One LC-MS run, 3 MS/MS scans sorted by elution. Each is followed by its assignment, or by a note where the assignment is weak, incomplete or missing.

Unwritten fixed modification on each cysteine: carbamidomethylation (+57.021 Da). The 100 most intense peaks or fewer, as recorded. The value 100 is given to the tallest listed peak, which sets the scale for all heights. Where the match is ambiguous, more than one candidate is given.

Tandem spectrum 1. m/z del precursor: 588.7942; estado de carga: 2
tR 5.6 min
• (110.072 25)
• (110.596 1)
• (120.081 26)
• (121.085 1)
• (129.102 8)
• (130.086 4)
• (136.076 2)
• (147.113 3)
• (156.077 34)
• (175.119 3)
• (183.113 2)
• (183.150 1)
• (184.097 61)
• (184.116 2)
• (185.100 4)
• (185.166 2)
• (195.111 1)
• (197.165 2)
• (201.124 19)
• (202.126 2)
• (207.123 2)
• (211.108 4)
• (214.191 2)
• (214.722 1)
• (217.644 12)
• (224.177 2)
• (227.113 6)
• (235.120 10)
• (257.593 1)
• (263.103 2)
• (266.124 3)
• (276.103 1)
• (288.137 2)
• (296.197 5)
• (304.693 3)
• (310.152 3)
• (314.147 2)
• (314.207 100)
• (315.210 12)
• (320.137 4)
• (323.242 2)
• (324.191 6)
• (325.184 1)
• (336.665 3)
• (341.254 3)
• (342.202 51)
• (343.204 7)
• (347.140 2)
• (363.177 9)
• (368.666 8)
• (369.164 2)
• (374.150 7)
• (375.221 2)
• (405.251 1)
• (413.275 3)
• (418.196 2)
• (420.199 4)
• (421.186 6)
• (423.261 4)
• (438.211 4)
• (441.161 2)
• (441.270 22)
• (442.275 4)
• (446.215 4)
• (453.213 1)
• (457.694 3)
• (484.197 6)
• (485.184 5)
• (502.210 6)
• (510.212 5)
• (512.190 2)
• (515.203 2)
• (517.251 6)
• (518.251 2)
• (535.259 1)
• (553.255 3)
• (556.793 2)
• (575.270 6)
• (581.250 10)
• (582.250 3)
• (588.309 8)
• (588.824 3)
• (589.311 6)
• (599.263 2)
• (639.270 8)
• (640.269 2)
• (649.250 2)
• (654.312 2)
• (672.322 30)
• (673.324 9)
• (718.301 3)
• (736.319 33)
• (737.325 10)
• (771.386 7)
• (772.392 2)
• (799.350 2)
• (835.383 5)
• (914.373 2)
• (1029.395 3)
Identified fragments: a2 at 314.207 | b2 at 342.202 | y1 at 156.077 | y6 at 736.319 | y6-64 at 672.322 | imm(H) at 110.072 | b3 at 441.270 | a1 at 201.124 | a2 13C at 315.210 | int PH at 235.120 | int PHQM(ox)A at 581.250 | y6 13C at 737.325 | int PHQ at 363.177 | y6-64 13C at 673.324 | y5 at 639.270 | y6^2+ at 368.666 | b2 13C at 343.204 | y7-64 at 771.386 | y3 at 374.150 | y2 at 227.113 | b2-18 at 324.191 | y4-18 at 484.197 | y4 at 502.210 | y5-64 at 575.270 | y7 at 835.383 | y4-17 at 485.184 | int PHQM(ox) at 510.212 | y5^2+ at 320.137 | b3 13C at 442.275 | y4-64 at 438.211 | b3-18 at 423.261 | y3-64 at 310.152 | a3 at 413.275 | y6-64^2+ at 336.665 | int PHQM(ox)A 13C at 582.250 | int HQ at 266.124 | int PH-28 at 207.123 | p-64^2+ at 556.793 | int QM(ox)A at 347.140 | y7-64 13C at 772.392 | y5 13C at 640.269 | y5-64^2+ at 288.137 | y6^2+ 13C at 369.164 | y7^2+ at 418.196 | a1 13C at 202.126 | int QM(ox) at 276.103
Match: K(succ)LVPHQM(ox)AH - fairly confident
Calculated monoisotopic mass: 1175.5757 Da

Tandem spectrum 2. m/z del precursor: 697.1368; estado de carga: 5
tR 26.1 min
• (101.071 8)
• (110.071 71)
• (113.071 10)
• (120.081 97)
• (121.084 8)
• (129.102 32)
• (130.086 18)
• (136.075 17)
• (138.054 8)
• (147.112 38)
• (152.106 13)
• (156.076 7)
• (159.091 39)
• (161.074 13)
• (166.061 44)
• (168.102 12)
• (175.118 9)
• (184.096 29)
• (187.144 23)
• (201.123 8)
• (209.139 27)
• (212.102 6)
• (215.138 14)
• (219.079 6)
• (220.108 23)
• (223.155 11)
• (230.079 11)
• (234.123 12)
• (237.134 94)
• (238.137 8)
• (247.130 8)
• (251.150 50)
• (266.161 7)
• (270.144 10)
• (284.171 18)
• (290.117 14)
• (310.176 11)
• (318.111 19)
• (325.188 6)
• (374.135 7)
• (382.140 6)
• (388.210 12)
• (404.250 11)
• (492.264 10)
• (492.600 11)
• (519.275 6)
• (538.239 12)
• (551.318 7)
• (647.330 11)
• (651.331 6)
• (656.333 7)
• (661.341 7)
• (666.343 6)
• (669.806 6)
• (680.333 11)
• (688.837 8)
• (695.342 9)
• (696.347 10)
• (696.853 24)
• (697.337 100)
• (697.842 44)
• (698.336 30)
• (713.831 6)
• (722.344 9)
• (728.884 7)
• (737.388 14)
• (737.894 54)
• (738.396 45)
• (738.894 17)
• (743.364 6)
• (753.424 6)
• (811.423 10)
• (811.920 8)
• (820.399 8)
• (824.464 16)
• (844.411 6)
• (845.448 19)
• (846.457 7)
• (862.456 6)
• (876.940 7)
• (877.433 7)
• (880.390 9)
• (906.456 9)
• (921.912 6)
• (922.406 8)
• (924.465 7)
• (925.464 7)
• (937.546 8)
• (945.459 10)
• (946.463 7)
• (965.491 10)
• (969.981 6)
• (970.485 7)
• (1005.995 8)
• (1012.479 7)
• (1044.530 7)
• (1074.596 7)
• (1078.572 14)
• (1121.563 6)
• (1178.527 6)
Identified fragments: imm(F) at 120.081 | b2 at 237.134 | imm(H) at 110.071 | y14^2+ at 737.894 | int HI at 251.150 | y14^2+ 13C at 738.396 | y1 at 147.112 | y1-18 at 129.102 | a2 at 209.139 | y2 at 284.171 | y1-17 at 130.086 | y14^2+ 13C2 at 738.894 | y8 at 824.464 | int HI-28 at 223.155 | y19^3+ at 680.333 | y14^3+ 13C at 492.600 | y14^3+ at 492.264 | int PTA at 270.144 | y15^2+ at 811.423 | b12^2+ at 722.344 | b15^2+ at 880.390 | b16-17^2+ at 922.406 | imm(F) 13C at 121.084 | y9 at 937.546 | b2 13C at 238.137 | y15^2+ 13C at 811.920 | imm(Q) at 101.071 | y10 at 1074.596 | y2-18 at 266.161 | y14-18^2+ at 728.884 | y18^3+ at 651.331 | b16-18^2+ at 921.912 | int PN at 212.102 | y7 at 753.424 | b11-18^2+ at 669.806 | b12-17^2+ at 713.831
Match: VHPNDHVNK(succ)SQSSNDTFPTAMHIAAAVEVHK - tentative

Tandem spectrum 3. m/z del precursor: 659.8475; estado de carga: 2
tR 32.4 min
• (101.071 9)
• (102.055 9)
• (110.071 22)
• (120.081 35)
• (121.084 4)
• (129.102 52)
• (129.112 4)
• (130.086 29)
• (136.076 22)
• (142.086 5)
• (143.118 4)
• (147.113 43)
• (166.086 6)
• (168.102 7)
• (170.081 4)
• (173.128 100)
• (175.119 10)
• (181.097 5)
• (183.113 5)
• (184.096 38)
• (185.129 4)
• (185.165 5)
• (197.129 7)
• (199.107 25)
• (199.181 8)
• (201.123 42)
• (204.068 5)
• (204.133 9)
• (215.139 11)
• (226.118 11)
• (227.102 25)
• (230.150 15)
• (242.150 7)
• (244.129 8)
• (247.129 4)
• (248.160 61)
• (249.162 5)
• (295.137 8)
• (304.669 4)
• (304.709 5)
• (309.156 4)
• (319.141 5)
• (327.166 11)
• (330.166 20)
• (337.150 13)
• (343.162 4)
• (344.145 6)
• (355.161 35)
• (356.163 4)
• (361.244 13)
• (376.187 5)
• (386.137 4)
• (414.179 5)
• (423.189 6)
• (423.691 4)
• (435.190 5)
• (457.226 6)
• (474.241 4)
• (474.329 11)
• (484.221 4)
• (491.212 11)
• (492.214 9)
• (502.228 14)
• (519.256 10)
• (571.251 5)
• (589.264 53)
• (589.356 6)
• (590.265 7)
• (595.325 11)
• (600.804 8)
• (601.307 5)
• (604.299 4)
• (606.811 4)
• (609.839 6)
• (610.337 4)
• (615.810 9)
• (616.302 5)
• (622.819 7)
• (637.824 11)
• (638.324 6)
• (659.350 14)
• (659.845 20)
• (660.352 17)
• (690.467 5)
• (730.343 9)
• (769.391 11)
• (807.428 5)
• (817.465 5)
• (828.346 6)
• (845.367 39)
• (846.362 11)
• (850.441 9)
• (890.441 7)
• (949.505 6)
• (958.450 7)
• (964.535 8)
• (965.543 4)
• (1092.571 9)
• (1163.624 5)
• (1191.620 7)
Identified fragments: y1-18 at 129.102 | y1 at 147.113 | b6 at 845.367 | y1-17 at 130.086 | p^2+ at 659.845 | p^2+ 13C at 660.352 | b4 at 502.228 | b6 13C at 846.362 | y4 at 474.329 | b5 at 730.343 | y9-17^2+ at 600.804 | y5 at 589.356 | b6-17 at 828.346 | b6^2+ at 423.189 | y9-17^2+ 13C at 601.307 | b6-18^2+ at 414.179 | y6 at 817.465 | b6^2+ 13C at 423.691 | b4-18 at 484.221
Match: TWDVK(succ)DTLIK - doubtful; or TVVTGEDQQLTK - doubtful

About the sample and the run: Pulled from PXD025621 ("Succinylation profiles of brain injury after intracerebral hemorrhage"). Sampled organism(s): Mus musculus. The sample: strain: C57BL/6; material: brain tissue; treatment: sham (saline injection); time: 3 days after surgery; extract: succinyllysine-enriched peptides. The digest was prepared with trypsin. Instrument used: Q Exactive HF. Fragmentation used: HCD.